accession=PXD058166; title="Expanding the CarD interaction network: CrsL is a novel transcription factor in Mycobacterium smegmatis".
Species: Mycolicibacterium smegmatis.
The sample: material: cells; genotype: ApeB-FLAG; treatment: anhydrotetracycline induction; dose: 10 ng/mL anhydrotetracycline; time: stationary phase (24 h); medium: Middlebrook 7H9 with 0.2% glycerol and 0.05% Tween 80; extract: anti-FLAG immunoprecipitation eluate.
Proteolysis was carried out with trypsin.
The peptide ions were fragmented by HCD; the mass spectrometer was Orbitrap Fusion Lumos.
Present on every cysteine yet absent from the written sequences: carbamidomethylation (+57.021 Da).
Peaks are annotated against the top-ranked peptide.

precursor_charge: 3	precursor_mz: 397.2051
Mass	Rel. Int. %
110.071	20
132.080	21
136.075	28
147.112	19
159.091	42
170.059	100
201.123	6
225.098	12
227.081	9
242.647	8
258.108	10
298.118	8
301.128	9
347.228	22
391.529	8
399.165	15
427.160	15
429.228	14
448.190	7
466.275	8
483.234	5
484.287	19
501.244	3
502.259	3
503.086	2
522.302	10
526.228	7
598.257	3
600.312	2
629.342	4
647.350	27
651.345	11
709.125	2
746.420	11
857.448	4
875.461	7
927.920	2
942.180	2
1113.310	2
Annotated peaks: immonium H at 110.07 | immonium Y at 136.08 | y1 at 147.11 | immonium W at 159.09 | SL internal at 201.12 | HS internal at 225.10 | y4^2 at 242.65 | GAE internal at 258.11 | YH internal at 301.13 | y3 at 347.23 | prec-NH3^3 at 391.53 | y7-H2O^2 at 429.23 | y4-H2O at 466.28 | y4 at 484.29 | YHSL internal at 501.24 | y9^2 at 502.26 | y5-H2O at 629.34 | y5 at 647.35 | y6 at 746.42 | y7-H2O at 857.45 | y7 at 875.46
Proposed sequence: WGAEVYHSLK
Estimated probability: 0.99
Next best: none close
Precursor mass error: +0.6 ppm; Bonds covered: 7 of 9; Taxon: Mycolicibacterium smegmatis